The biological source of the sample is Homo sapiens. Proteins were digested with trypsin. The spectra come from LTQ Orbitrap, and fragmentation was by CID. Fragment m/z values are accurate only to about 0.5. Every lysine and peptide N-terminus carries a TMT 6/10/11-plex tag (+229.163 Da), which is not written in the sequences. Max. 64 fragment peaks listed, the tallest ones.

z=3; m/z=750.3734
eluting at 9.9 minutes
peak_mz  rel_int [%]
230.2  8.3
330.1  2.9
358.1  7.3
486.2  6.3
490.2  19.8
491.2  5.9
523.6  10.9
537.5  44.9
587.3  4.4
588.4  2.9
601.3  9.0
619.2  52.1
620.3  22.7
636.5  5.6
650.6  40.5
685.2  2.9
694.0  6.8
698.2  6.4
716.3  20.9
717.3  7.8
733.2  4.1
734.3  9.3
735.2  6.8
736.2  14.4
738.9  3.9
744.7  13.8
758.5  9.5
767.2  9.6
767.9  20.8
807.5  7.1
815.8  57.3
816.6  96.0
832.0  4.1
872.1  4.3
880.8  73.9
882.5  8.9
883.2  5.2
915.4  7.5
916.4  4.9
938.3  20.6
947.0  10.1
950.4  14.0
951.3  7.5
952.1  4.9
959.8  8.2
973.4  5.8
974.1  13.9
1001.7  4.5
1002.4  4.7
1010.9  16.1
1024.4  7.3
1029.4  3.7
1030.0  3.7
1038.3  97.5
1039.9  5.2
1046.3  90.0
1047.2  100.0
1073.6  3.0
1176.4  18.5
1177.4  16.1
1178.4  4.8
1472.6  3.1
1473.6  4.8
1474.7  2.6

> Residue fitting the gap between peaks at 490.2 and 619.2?
Observed difference: 129.0. Matching residue: glutamate (E). Residue mass: 129.0.

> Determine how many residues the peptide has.
Its length is 14 residues.

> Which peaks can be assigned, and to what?
490.2 = y3 +WER, 619.2 = y4 +E, 734.3 = y5 +D, 950.4 = y7 +SE, 1176.4 = y9 +PE, 767.2 = y10^2 +K, 832.0 = y11^2 +E, 882.5 = y12^2 +T, 358.1 = b1 +Q, 486.2 = b2 +Q, 587.3 = b3 +T, 716.3 = b4 +E, 1073.6 = b5 +K, 537.5 = b5^2, 650.6 = b7^2 +PE, 694.0 = b8^2 +S, 815.8 = b10^2 +ED, 880.8 = b11^2 +E, 973.4 = b12^2 +W, 1038.3 = b13^2 +E, 330.1 = a1, 758.5 = b9^2 or y10-H2O^2, 744.7 = prec-H2O^3, 491.2 = y3 iso1, 620.3 = y4 iso1, 717.3 = b4 iso1, 951.3 = y7 iso1, 1177.4 = y9 iso1

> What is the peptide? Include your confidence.
QQTEKPESEDEWER
Reliability: 0.99

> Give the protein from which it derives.
Pre-mRNA-splicing factor ATP-dependent RNA helicase DHX16 (DHX16, O60231), residues 153 to 166.

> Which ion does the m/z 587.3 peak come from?
The peak at m/z 587.3 is assigned to b3, which represents the first 3 residues (QQT), charge 1+.